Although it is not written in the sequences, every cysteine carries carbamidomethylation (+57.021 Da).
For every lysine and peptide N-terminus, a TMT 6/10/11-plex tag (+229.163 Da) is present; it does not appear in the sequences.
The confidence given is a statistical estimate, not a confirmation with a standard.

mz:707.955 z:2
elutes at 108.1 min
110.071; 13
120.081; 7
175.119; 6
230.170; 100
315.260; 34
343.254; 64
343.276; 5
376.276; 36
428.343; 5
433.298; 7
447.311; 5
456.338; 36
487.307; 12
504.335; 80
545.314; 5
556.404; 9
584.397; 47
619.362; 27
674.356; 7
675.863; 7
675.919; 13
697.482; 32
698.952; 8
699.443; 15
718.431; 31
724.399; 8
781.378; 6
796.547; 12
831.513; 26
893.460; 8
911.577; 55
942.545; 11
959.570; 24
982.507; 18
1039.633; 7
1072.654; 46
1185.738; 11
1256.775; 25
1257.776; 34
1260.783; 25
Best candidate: IIQIVDQK (prob. 0.99)
Formula: C59[13C]8H117N13[15N]2O17; Theoretical neutral mass: 1413.8961 Da; Bond coverage: 7 of 7; Organism: Felis catus
Fragment ions:
  376.276 y1
  504.335 y2
  619.362 y3
  718.431 y4
  831.513 y5
  959.570 y6
  1072.654 y7
  343.254 b1
  456.338 b2
  584.397 b3
  697.482 b4
  796.547 b5
  911.577 b6
  1039.633 b7
  487.307 y2-17
  942.545 y6-17
  315.260 a1
  428.343 a2
  556.404 a3
  698.952 p-18^2
  699.443 p-17^2
  230.170 tag ion

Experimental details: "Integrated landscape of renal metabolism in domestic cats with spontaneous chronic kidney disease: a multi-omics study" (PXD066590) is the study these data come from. Sample species: Felis catus. Sample conditions: material: kidney medulla. The proteins underwent trypsin digestion. The mass spectrometer was Orbitrap Fusion Lumos.